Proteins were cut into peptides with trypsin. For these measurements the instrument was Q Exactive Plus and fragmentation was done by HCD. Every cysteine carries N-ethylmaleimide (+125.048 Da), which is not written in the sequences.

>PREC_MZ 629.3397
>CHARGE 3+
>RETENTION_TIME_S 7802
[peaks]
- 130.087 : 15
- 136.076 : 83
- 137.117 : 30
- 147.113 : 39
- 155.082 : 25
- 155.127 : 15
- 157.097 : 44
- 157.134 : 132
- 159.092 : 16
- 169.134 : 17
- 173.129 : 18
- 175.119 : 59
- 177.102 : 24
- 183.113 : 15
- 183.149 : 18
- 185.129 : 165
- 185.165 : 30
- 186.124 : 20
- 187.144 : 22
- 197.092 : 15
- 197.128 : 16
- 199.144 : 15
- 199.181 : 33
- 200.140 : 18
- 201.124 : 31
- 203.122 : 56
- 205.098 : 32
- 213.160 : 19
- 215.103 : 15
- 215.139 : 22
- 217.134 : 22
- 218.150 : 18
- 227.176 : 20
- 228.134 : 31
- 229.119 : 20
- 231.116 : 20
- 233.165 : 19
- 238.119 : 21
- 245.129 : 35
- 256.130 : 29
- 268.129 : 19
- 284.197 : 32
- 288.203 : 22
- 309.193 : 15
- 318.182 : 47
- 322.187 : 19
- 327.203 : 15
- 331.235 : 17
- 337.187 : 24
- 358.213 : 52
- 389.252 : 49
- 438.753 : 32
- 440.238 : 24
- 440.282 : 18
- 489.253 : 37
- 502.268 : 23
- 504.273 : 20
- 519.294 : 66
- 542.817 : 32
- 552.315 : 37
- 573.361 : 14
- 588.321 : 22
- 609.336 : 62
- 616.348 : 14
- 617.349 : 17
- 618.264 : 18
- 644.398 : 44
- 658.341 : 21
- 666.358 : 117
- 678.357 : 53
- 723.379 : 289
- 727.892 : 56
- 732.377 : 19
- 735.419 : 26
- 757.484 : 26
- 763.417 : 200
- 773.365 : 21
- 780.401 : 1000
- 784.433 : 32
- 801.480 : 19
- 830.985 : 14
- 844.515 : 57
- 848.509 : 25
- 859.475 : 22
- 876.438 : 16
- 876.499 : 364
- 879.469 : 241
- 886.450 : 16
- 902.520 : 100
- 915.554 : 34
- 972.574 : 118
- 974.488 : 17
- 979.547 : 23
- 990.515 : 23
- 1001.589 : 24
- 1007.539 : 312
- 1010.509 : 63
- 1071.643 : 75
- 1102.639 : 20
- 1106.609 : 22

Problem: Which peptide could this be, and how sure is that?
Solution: KYNLPFLMVGGGGYTIR
Est. probability: 0.99

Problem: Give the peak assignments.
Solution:
175.119,y1
288.203,y2
389.252,y3
552.315,y4
609.336,y5
666.358,y6
723.379,y7
780.401,y8
879.469,y9
440.238,y9^2
1010.509,y10
519.294,b4
616.348,b5
763.417,b6
876.499,b7
438.753,b7^2
1007.539,b8
504.273,b8^2
1106.609,b9
186.124,y3-H2O^2
502.268,b4-NH3
859.475,b7-NH3
990.515,b8-NH3
735.419,a6
848.509,a7
979.547,a8
157.097,int(VG)
187.144,int(TI-CO)
197.128,int(TI-H2O)
200.140,int(NL-CO)
203.122,int(MV-CO)
215.139,int(TI)
217.134,int(PF-CO)
228.134,int(NL)
231.116,int(MV)
245.129,int(PF)
358.213,int(LPF)
489.253,int(PFLM)
588.321,int(PFLMV)
136.076,Imm-Y

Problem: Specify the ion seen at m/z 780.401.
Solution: What appears at m/z 780.401 is y8, namely the last 8 residues (GGGGYTIR), charge 1+.